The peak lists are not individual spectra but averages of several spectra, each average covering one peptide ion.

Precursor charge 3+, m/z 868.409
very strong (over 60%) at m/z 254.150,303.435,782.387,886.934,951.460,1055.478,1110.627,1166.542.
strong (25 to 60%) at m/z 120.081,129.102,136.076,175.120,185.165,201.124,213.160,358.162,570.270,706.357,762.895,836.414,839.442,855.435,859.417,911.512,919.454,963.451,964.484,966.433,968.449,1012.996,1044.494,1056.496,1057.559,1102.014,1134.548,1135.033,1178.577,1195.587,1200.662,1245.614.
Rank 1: ASIEDWETM(+15.99)IDTNNKGLVYMTR, very high, 99%
Formula: C111H175N29O39S2
Theoretical neutral mass: 2602.2043 Da
Cleavages seen: 11 of 21
Order taken from the database: A1-I3, D11-K15, G16-V18, Y19-T21
Peaks accounted for: 254.150 -> b3-H2O, 1166.542 -> y19 2+, 886.934 -> y15 2+, 951.460 -> y16 2+, 1044.494 -> y17 2+, 1102.014 -> y18 2+, 136.076 -> immonium Y, 1135.033 -> y19-CH4SO 2+ iso1, 839.442 -> y7, 762.895 -> y13 2+, 175.120 -> y1, 570.270 -> y4, 836.414 -> y14 2+, 1134.548 -> y19-CH4SO 2+, 358.162 -> int IED, 706.357 -> y12 2+, 919.454 -> y16-CH4SO 2+, 1178.577 -> y10-NH3

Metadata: organism=Escherichia coli. MS2 fragmentation method: HCD.